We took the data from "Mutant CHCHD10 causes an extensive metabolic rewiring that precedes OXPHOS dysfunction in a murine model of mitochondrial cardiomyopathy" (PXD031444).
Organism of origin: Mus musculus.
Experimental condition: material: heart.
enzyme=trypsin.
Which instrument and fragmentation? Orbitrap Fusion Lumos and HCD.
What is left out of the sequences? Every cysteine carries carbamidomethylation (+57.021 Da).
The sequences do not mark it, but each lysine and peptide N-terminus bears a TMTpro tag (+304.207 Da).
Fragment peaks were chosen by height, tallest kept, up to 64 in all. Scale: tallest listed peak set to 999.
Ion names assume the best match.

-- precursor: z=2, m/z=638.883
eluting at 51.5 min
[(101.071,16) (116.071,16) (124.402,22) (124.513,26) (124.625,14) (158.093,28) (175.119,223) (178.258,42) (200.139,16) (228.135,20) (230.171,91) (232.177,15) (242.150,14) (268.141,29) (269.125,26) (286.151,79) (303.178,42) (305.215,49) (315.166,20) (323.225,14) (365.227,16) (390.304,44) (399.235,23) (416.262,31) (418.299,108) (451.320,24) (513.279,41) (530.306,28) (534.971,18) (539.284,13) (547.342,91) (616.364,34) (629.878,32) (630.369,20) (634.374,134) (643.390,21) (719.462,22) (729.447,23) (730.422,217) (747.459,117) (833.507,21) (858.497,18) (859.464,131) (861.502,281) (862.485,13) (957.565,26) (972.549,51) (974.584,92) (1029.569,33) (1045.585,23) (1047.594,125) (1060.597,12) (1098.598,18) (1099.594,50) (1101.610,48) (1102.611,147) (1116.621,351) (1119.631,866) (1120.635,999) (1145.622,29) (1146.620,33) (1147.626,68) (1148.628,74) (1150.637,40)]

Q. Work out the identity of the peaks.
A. 175.119 is y1+ +R; 303.178 is y2+ +Q; 416.262 is y3+ +I; 530.306 is y4+ +N; 643.390 is y5+ +L; 730.422 is y6+ +S; 859.464 is y7+ +E; 418.299 is b1+ +L; 547.342 is b2+ +E; 634.374 is b3+ +S; 747.459 is b4+ +L; 861.502 is b5+ +N; 974.584 is b6+ +I; 158.093 is y1-NH3+; 286.151 is y2-NH3+; 399.235 is y3-NH3+; 513.279 is y4-NH3+; 616.364 is b3-H2O+; 729.447 is b4-H2O+; 957.565 is b6-NH3+; 390.304 is a1+; 719.462 is a4+; 833.507 is a5+; 629.878 is p-H2O++; 630.369 is p-NH3++; 315.166 is SLN internal; 101.071 is imm(Q); 305.215 is tag ion

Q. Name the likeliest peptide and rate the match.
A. LESLNIQR, confident, 99%

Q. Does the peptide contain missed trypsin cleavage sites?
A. Zero.

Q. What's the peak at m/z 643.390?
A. The peak at m/z 643.390 is assigned to y5+, which represents the last 5 residues (LNIQR), charge 1+.